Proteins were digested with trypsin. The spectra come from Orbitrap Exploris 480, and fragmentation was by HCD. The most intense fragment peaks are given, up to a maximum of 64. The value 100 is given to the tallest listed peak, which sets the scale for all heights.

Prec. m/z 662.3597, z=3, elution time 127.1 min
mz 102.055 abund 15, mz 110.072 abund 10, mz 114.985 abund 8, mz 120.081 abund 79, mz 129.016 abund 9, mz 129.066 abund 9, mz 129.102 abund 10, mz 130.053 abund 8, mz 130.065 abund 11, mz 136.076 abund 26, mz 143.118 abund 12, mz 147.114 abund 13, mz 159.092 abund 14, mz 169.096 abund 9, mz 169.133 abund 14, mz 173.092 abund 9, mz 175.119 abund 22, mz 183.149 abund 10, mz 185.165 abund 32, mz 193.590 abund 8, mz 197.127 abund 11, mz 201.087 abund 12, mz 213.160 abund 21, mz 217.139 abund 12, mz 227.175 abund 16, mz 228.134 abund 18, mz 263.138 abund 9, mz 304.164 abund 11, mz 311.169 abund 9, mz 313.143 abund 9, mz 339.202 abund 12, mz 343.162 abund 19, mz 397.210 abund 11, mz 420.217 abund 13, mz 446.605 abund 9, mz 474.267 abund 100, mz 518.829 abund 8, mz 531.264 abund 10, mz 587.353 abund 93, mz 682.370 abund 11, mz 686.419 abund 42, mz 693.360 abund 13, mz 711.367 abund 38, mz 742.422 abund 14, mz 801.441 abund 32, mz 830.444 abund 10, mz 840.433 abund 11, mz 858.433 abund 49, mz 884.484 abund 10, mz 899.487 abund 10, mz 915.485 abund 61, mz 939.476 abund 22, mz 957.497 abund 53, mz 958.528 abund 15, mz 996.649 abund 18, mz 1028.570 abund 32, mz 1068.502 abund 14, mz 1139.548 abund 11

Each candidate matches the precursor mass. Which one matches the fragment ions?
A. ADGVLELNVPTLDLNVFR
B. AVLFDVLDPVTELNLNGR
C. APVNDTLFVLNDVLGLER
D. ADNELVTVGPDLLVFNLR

APVNDTLFVLNDVLGLER, labeled C.

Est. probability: 99%
What each peak is: y1 175.119, y2 304.164, y4 474.267, y5 587.353, y6 686.419, y7 801.441, y8 915.485, y9 1028.570, b2 169.096, b7 711.367, b8 858.433, b9 957.497, b7-H2O 693.360, b8-H2O 840.433, a8 830.444, internal-PV-CO 169.133, internal-VL-CO 185.165, internal-PV 197.127, internal-VL 213.160, internal-LN 228.134, internal-PVN 311.169, internal-LND 343.162, immonium E 102.055, immonium F 120.081